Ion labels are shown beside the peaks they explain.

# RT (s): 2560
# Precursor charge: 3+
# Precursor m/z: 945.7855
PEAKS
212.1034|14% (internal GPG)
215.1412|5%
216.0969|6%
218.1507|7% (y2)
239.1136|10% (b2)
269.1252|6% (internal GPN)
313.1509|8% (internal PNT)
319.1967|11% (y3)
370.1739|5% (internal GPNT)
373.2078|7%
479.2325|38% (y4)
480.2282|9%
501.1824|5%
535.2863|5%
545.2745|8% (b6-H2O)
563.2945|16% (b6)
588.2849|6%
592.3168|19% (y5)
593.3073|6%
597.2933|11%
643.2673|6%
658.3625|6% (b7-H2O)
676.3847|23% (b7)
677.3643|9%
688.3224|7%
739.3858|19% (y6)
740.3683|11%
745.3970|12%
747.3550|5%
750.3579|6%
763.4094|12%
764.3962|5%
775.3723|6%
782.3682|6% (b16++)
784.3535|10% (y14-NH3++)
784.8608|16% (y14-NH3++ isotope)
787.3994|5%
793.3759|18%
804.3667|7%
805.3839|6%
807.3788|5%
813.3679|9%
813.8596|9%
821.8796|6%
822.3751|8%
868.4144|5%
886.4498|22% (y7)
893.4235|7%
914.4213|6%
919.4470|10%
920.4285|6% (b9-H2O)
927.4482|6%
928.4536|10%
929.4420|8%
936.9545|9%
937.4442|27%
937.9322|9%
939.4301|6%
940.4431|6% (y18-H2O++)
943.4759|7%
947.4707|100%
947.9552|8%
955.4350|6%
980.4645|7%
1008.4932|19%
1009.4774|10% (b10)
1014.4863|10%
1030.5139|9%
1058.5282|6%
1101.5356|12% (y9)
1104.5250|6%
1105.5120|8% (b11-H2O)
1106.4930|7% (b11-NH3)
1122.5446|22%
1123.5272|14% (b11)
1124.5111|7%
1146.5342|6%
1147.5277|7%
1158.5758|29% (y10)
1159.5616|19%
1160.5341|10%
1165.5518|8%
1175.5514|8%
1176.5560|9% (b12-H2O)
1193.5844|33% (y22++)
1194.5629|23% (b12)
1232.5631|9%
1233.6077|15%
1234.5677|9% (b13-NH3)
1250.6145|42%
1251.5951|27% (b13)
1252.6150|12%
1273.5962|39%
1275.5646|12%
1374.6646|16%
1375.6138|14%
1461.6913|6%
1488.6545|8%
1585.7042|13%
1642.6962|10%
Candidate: HTGPGILS(fo)M(ox)ANAGPNTNGSQFFIC(cam)TAK
Match confidence: 0.60
Neutral mass: 2834.335 Da

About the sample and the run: The sample under study is from Homo sapiens. Sample details: material: kidney biopsy, formalin-fixed paraffin-embedded; clinical group: focal segmental glomerulosclerosis (children). The digesting enzyme was trypsin. Fragment spectra were generated by HCD and measured on Q Exactive HF.